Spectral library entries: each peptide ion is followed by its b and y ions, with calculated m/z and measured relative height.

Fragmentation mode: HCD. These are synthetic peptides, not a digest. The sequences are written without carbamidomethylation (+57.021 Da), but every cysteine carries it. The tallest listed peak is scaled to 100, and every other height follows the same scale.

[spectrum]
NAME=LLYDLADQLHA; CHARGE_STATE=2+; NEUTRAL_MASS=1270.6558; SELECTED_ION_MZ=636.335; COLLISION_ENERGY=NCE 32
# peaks
227.114 : 60 y2
227.175 : 80 b2
340.198 : 17 y3
384.206 : 4 y7²⁺
390.239 : 4 b3
468.257 : 15 y4
505.266 : 16 b4
523.251 : 4 y9²⁺
583.283 : 35 y5
618.350 : 1 b5
654.321 : 61 y6
767.405 : 50 y7
882.432 : 61 y8
1045.495 : 100 y9
1158.579 : 10 y10

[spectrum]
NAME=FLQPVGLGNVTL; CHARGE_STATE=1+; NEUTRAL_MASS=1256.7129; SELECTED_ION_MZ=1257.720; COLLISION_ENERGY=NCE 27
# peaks
261.160 : 3 b2
389.218 : 13 b3
486.271 : 2 b4
503.282 : 2 y5
585.340 : 7 b5
616.366 : 3 y6
642.361 : 9 b6
673.388 : 24 y7
755.445 : 28 b7
772.456 : 2 y8
812.466 : 10 b8
869.509 : 100 y9
926.509 : 11 b9
997.568 : 14 y10
1025.578 : 33 b10
1126.625 : 6 b11

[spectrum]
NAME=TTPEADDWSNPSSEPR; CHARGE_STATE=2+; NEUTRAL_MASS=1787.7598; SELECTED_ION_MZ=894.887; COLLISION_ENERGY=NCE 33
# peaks
203.103 : 12 b2
272.172 : 69 y2
401.214 : 6 y3
429.198 : 1 b4
488.246 : 8 y4
500.235 : 1 b5
575.278 : 8 y5
672.331 : 100 y6
786.374 : 36 y7
793.840 : 85 y14²⁺
844.363 : 2 y15²⁺
873.406 : 66 y8
1059.485 : 49 y9
1174.512 : 29 y10
1289.539 : 31 y11
1360.576 : 45 y12
1489.619 : 15 y13
1586.672 : 24 y14

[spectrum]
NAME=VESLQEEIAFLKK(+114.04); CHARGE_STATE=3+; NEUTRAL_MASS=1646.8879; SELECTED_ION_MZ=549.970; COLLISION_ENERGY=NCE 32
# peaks
229.118 : 45 b2
261.156 : 26 y1
316.150 : 19 b3
325.205 : 3 y4²⁺
360.724 : 3 y5²⁺
389.251 : 61 y2
429.234 : 7 b4
502.335 : 45 y3
557.293 : 13 b5
610.338 : 3 y9²⁺
649.403 : 73 y4
666.880 : 1 y10²⁺
686.336 : 19 b6
710.396 : 1 y11²⁺
720.440 : 100 y5
815.378 : 27 b7
833.524 : 26 y6
928.462 : 4 b8
962.567 : 14 y7
999.499 : 2 b9
1091.609 : 14 y8
1146.568 : 1 b10
1219.668 : 4 y9